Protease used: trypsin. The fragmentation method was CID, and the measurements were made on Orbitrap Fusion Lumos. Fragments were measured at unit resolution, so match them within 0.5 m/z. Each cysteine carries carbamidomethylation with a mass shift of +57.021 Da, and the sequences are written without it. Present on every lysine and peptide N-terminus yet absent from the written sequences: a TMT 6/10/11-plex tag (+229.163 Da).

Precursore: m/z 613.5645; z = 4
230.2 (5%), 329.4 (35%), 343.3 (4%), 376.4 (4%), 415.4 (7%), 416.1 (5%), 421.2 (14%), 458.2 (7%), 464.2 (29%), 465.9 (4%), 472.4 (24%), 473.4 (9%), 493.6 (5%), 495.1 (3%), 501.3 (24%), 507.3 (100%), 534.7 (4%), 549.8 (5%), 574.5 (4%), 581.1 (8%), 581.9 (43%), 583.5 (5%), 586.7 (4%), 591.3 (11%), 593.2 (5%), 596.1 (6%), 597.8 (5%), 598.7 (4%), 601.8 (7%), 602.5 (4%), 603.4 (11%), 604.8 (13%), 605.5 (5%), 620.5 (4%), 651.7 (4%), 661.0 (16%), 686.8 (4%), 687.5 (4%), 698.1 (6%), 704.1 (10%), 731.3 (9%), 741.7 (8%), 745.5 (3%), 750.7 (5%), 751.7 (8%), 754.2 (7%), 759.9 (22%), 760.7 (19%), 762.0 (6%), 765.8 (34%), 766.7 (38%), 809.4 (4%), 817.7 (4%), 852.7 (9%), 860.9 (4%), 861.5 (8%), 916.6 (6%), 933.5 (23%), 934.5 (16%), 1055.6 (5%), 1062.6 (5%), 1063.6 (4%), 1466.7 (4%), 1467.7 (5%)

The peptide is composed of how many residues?
Residue count: 16.

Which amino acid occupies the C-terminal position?
The residue is arginine (R).

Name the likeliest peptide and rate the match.
LEMQSDEECDRKPLSR 99%

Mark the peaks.
343.3: b1
421.2: y8+++
464.2: y9+++
472.4: y4 or b2
493.6: y6++
501.3: y10-H2O+++ or y10-NH3+++
507.3: y10+++
603.4: b3
661.0: y14+++ or b12+++
704.1: y15+++
731.3: b4
759.9: y10++
817.7: y11++
860.9: y12++
933.5: b6
934.5: b6 M+1
1062.6: b7
1063.6: b7 M+1
1466.7: b10

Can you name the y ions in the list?
y6, y8, y9, y10, y11, y12 and y15.